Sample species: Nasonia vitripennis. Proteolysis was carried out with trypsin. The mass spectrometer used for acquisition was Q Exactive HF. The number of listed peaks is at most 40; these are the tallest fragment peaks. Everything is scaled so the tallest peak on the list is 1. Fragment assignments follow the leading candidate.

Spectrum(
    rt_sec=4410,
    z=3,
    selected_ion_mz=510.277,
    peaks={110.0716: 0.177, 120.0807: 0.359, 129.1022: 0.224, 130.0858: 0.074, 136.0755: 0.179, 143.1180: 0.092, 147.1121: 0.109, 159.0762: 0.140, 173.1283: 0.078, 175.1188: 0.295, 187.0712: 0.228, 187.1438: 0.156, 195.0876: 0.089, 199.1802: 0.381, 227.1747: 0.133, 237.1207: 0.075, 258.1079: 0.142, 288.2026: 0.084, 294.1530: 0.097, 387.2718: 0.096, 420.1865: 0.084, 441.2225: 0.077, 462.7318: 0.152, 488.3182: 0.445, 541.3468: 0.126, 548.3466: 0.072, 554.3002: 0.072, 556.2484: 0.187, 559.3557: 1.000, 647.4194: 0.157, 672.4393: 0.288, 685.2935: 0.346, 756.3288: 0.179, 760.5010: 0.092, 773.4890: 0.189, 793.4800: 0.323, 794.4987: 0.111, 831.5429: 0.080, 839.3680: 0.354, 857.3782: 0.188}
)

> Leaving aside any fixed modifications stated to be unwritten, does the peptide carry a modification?
No, nothing to report.

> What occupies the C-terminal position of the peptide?
That is arginine (R).

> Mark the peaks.
110.0716 imm. H; 120.0807 imm. F; 175.1188 y1; 195.0876 b2; 288.2026 y2; 294.1530 b3; 387.2718 y3; 420.1865 b8-18^2+; 441.2225 b4; 488.3182 y4; 541.3468 y5-18; 556.2484 b5; 559.3557 y5; 672.4393 y6; 685.2935 b6; 756.3288 b7; 773.4890 y7; 839.3680 b8-18; 857.3782 b8

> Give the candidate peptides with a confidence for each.
HGVFDEATIATVLR
Est. probability: 99%
Alternatives: none in contention

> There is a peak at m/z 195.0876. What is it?
m/z 195.0876 corresponds to b2, i.e. the first 2 residues (HG), charge 1+.

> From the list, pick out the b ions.
b2, b3, b4, b5, b6, b7 and b8.